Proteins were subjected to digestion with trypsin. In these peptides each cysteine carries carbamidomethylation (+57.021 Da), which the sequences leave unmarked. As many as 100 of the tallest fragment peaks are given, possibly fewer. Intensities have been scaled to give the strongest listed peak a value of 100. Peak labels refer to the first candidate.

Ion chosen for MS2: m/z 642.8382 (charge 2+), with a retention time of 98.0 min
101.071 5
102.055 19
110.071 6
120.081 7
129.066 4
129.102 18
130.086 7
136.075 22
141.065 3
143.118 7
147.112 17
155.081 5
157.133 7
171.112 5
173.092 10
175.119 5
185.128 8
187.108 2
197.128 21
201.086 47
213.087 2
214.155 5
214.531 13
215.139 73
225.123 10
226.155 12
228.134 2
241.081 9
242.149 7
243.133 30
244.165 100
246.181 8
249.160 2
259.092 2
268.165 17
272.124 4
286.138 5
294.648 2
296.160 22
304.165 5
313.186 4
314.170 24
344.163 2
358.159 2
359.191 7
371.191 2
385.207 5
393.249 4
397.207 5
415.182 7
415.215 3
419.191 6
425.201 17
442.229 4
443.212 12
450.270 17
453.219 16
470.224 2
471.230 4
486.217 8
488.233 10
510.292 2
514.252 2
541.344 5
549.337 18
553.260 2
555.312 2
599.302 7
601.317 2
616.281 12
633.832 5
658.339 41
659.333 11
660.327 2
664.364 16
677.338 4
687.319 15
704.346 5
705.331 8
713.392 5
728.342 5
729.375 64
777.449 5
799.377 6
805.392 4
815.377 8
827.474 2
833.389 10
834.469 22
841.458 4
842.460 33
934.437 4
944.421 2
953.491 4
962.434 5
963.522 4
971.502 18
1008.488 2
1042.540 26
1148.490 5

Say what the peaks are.
147.11,y1
244.17,y2
359.19,y3
488.23,y4
601.32,y5
658.34,y6
729.38,y7
842.46,y8
971.50,y9
1042.54,y10
243.13,b2
314.17,b3
443.21,b4
129.10,y1-H2O
130.09,y1-NH3
226.16,y2-H2O
470.22,y4-H2O
953.49,y9-H2O
225.12,b2-H2O
296.16,b3-H2O
425.20,b4-H2O
102.06,a1
215.14,a2
415.22,a4
633.83,p-H2O++
101.07,internal-AG-CO
129.07,internal-AG
143.12,internal-GI-CO
157.13,internal-LA-CO
171.11,internal-GI
173.09,internal-AE-CO
185.13,internal-LA
201.09,internal-AE
213.09,internal-DP
242.15,internal-IAG
358.16,internal-IED
371.19,internal-EIAG
385.21,internal-AEIA
415.18,internal-GIED

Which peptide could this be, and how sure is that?
* ELAEIAGIEDPK: 99%

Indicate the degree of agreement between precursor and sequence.
Theoretical m/z 642.8377; mass error +0.7 ppm.

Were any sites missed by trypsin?
The peptide contains none.

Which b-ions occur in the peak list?
b2, b3 and b4.

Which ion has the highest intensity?
Assignment for m/z 244.165: y2, i.e. the last 2 residues (PK), charge 1+.